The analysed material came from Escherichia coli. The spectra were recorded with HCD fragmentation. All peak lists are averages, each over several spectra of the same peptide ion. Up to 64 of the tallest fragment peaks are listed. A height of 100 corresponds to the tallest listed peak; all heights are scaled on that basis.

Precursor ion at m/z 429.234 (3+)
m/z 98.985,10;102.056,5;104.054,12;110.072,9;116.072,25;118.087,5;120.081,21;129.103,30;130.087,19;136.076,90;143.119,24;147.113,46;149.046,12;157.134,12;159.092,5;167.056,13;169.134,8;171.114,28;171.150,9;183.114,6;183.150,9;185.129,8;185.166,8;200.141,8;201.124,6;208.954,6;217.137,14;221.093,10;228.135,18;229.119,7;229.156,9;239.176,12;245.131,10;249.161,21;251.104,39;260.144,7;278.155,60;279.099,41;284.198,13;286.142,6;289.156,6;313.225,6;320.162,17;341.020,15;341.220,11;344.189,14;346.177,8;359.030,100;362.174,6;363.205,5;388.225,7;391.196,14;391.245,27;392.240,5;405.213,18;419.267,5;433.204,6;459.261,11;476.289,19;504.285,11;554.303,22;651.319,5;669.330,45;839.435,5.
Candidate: VALYGIDYLMK (prob. 0.99)
Elemental formula: C61H96N12O16S
Theoretical neutral mass: 1284.6788 Da
Explained intensity: 42%
Bonds covered: 8 of 10
From protein: Formate acetyltransferase 1 (pflB, P09373)
Order not shown by the fragments: V1-A2, Y8-L9
Annotated peaks:
104.054 → immonium M
129.103 → y1-H2O
130.087 → y1-NH3
136.076 → immonium Y
143.119 → a2
147.113 → y1
171.114 → b2
260.144 → y2-H2O
278.155 → y2
284.198 → b3
286.142 → int GID
405.213 → int ALYG
476.289 → a5
504.285 → b5
554.303 → y4
651.319 → y5-H2O
669.330 → y5
839.435 → y7